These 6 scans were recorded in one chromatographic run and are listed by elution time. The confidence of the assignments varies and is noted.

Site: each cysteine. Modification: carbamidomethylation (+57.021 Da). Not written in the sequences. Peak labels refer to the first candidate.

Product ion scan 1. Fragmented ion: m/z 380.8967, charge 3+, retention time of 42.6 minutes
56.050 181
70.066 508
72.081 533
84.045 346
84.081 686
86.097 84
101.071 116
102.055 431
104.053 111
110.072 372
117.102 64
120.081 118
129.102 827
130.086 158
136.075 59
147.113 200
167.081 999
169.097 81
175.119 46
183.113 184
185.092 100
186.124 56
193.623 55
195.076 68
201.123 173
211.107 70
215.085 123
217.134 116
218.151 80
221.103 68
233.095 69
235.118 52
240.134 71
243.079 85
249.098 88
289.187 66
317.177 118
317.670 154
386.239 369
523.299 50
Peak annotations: y1 at 147.113 | b2 at 186.124 | y1-H2O at 129.102 | y1-NH3 at 130.086 | b2-NH3 at 169.097 | imm(P) at 70.066 | imm(V) at 72.081 | imm(E-H2O) at 84.045 | imm(K-NH3) at 84.081 | imm(E) at 102.055
Putative peptide: KGEVEVVRPK, probability 0.60

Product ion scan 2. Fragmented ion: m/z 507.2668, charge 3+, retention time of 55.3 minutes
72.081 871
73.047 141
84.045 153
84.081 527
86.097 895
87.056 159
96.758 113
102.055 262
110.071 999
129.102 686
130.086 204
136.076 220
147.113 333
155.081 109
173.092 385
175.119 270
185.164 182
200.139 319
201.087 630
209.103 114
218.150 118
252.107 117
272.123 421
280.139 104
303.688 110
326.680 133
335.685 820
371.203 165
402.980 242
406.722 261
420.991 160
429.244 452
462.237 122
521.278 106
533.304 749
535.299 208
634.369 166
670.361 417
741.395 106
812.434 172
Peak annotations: y1 at 147.113 | y2 at 218.150 | y4 at 429.244 | b5 at 535.299 | b6 at 634.369 | y1-H2O at 129.102 | y1-NH3 at 130.086 | y2-H2O at 200.139 | a2 at 185.164 | imm(V) at 72.081 | imm(E-H2O) at 84.045 | imm(K-NH3) at 84.081 | imm(L/I) at 86.097 | imm(N) at 87.056 | imm(E) at 102.055 | imm(H) at 110.071
Putative peptide: IVNHAVVNEDPNAK, probability 0.90
Modifications: none
Formula: C65H106N20O22
Error: -0.3 ppm
Bonds covered: 5 of 13
Stretches of unproven order: I1-A5, V7-D10, P11-N12

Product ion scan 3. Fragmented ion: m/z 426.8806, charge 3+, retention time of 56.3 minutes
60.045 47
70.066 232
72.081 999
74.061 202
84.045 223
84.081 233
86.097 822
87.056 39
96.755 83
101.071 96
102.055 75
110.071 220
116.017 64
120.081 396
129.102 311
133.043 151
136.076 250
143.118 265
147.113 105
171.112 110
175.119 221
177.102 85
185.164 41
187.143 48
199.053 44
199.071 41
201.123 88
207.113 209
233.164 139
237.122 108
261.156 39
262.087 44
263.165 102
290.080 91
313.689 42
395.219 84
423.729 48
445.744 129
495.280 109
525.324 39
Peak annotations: y1 at 175.119 | y4 at 525.324 | y4++ at 263.165 | y5++ at 313.689 | y6++ at 395.219 | y7++ at 445.744 | y8++ at 495.280 | b2 at 290.080 | a1 at 133.043 | a2 at 262.087 | imm(P) at 70.066 | imm(V) at 72.081 | imm(T) at 74.061 | imm(E-H2O) at 84.045 | imm(E) at 102.055 | imm(Y) at 136.076
Putative peptide: CEVTYTPPRR, probability 0.99
Modifications: only the fixed ones
Formula: C54H87N17O17S
Error: +1.0 ppm
Bonds covered: 6 of 9
Stretches of unproven order: C1-E2, P7-R9

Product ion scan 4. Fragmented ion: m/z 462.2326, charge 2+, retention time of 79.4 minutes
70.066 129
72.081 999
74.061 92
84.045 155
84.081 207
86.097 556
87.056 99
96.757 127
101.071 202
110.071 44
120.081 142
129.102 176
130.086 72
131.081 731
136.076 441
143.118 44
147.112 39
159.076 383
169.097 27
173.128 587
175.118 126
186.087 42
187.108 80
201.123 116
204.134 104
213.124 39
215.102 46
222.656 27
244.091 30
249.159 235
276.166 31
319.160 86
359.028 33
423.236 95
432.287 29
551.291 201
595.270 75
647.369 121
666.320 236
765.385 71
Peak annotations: y1 at 175.118 | y2 at 276.166 | y3 at 423.236 | y4 at 551.291 | y5 at 666.320 | y6 at 765.385 | b2 at 159.076 | a2 at 131.081 | internal VD-CO at 187.108 | internal VD at 215.102 | internal DQ at 244.091 | imm(V) at 72.081 | imm(T) at 74.061 | imm(Q-NH3) at 84.045 | imm(Q) at 101.071 | imm(F) at 120.081
Putative peptide: SAVDQFTR, probability 0.99
Modifications: none
Formula: C39H62N12O14
Error: -0.2 ppm
Bonds covered: 6 of 7
Stretches of unproven order: S1-A2

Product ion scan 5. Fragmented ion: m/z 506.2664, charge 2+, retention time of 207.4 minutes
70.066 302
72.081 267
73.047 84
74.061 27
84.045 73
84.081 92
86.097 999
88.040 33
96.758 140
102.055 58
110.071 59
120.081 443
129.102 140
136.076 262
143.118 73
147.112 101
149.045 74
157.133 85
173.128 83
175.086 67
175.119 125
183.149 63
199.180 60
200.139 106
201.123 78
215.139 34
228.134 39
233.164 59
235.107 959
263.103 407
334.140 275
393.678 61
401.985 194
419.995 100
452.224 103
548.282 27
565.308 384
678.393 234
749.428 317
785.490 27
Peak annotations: y1 at 175.119 | y3 at 452.224 | y4 at 565.308 | y5 at 678.393 | y6 at 749.428 | b2 at 263.103 | b3 at 334.140 | y4-NH3 at 548.282 | a1 at 88.040 | a2 at 235.107 | internal IN-CO at 200.139 | internal IN at 228.134 | imm(L/I) at 86.097 | imm(F) at 120.081 | imm(Y) at 136.076
Putative peptide: DFAIINYR, probability 0.99
Modifications: none
Formula: C47H70N12O13
Error: -0.3 ppm
Bonds covered: 5 of 7
Stretches of unproven order: D1-F2, N6-Y7

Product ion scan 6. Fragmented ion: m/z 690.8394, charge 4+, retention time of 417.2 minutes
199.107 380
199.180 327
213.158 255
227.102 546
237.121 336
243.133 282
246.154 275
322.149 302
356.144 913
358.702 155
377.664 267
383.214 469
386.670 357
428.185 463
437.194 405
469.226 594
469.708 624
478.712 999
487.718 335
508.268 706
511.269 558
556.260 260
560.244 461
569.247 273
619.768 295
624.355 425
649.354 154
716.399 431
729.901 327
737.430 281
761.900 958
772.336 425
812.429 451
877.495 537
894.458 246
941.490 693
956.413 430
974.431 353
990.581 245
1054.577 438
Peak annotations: y2 at 246.154 | y3 at 383.214 | y4 at 511.269 | y5 at 624.355 | y6 at 737.430 | y8 at 941.490 | y9 at 1054.577 | y13++ at 761.900 | y13+++ at 508.268 | y14++ at 812.429 | b4 at 556.260 | b5++ at 322.149 | b6 at 772.336 | b6++ at 386.670 | b7++ at 437.194 | b8 at 974.431 | b8++ at 487.718 | b9++ at 569.247 | b10++ at 619.768 | y8-CH4SO at 877.495 | y9-CH4SO at 990.581 | y13-CH4SO++ at 729.901 | b6-H2O++ at 377.664 | b7-H2O++ at 428.185 | b8-H2O at 956.413 | b8-H2O++ at 478.712 | b9-H2O++ at 560.244 | internal TP at 199.107 | internal PE at 227.102 | internal EI at 243.133 | internal PEE at 356.144 | internal PEEI at 469.226
Putative peptide: FRHDSETTYTPEEIIGM(+15.99)ILQHAR, probability 0.99
Modifications: oxidation on M17
Formula: C120H186N34O39S
Error: -1.9 ppm
Bonds covered: 14 of 22
Stretches of unproven order: F1-D4, P11-I14, G16-M17, A22-R23

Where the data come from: Sampled organism(s): Trichoplax sp. H2. Sample conditions: material: whole animals. Proteins were digested with trypsin. Spectra were acquired by HCD fragmentation; the instrument was Q Exactive.